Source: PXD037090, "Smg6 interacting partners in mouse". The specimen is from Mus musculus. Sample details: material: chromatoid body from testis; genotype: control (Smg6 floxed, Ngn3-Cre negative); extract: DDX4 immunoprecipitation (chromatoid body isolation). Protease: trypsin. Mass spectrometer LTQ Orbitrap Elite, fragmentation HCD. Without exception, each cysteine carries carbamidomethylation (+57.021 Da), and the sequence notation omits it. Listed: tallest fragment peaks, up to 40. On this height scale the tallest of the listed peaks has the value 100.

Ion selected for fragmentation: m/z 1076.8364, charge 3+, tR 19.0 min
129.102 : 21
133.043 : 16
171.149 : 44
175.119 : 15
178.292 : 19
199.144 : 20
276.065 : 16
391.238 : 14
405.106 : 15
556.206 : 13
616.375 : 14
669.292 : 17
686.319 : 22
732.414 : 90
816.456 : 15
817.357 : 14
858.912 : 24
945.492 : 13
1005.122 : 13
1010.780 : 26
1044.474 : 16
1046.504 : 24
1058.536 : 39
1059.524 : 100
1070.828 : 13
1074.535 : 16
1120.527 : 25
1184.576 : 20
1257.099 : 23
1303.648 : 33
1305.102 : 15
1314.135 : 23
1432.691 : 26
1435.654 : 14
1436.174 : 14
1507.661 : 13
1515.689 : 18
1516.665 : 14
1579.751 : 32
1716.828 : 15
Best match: VVCDENGSKGYGFVHFETQEEAERAIEK (probable)
Mods: only the fixed ones | Formula: C139H210N38O49S | Calculated mass: 3227.4830 Da | Intensity explained: 46% | Cleavages seen: 12 of 27 | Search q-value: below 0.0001 | Protein match: Polyadenylate-binding protein (Pabpc6, Q9D4E6) | Precursor neutral mass: 3227.487 Da
Peak annotations:
mz,ion
616.38,y5
816.46,y7
945.49,y8
1074.54,y9
1303.65,y11
1432.69,y12
1579.75,y13
1716.83,y14
858.91,y14++
1120.53,y19++
1184.58,y20++
1435.65,y25++
1515.69,y26++
1010.78,y26+++
199.14,b2
129.10,y1-H2O
1305.10,y23-NH3++
171.15,a2
1070.83,precursor-H2O+++
405.11,int(CDE)
133.04,Imm-C(cam)